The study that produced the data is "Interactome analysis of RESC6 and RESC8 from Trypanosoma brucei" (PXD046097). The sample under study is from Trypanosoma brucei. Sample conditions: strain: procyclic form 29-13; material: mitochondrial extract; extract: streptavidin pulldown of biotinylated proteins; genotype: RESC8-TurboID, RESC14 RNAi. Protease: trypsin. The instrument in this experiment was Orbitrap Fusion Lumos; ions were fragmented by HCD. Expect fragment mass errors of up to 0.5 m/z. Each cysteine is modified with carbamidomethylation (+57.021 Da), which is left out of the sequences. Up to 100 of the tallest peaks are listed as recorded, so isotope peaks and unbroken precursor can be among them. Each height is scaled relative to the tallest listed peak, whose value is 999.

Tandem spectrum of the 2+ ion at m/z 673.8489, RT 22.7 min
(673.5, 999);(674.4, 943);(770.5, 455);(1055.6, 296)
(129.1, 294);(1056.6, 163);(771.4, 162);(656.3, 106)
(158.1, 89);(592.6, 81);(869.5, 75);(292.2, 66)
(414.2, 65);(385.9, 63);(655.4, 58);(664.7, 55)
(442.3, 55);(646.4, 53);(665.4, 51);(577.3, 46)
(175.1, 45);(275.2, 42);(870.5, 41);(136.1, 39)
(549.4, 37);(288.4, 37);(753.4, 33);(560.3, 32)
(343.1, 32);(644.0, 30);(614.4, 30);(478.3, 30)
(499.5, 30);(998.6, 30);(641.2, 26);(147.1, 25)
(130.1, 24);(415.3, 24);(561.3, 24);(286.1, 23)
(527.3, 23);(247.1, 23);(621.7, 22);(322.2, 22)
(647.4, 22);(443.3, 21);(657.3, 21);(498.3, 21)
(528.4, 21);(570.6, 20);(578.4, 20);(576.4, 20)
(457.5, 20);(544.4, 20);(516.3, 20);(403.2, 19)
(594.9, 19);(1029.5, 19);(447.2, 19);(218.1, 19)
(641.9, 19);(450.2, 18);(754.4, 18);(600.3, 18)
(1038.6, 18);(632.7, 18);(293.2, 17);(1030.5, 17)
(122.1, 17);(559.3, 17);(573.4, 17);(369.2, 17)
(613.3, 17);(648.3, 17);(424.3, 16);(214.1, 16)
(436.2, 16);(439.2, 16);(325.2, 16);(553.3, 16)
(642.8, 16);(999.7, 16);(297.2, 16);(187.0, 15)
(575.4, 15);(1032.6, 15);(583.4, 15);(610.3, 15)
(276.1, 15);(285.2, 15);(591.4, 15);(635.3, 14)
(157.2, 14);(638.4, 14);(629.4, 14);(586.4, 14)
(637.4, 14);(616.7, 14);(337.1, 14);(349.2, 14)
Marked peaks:
- 157.2: y(1)-H2O+
- 158.1: y(1)-NH3+
- 175.1: y(1)+
- 275.2: b(2)-NH3+
- 292.2: b(2)+
- 349.2: b(3)+
- 385.9: y(6)++
- 439.2: y(3)+
- 478.3: b(4)+
- 549.4: a(5)+
- 560.3: b(5)-NH3+
- 576.4: y(4)+
- 577.3: b(5)+
- 578.4: b(5)+ iso1
- 592.6: y(10)++
- 646.4: a(6)+
- 655.4: y(5)-H2O+
- 656.3: y(5)-NH3+ or b(6)-H2O+
- 664.7: p-H2O++
- 770.5: y(6)+
- 869.5: y(7)+
- 870.5: y(7)+ iso1
- 998.6: y(8)+
- 999.7: y(8)+ iso1
- 1038.6: y(9)-NH3+
- 1055.6: y(9)+
- 1056.6: y(9)+ iso1
Best hit: YKGEVPPHYTR
Probability correct: 99%
PTMs: none
Cleavages seen: 8 of 10
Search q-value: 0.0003
Source protein: Uncharacterized protein (Tb05.26K5.220, Q57ZW9)
Residues: 54-64
Order not shown by the fragments: Y9-T10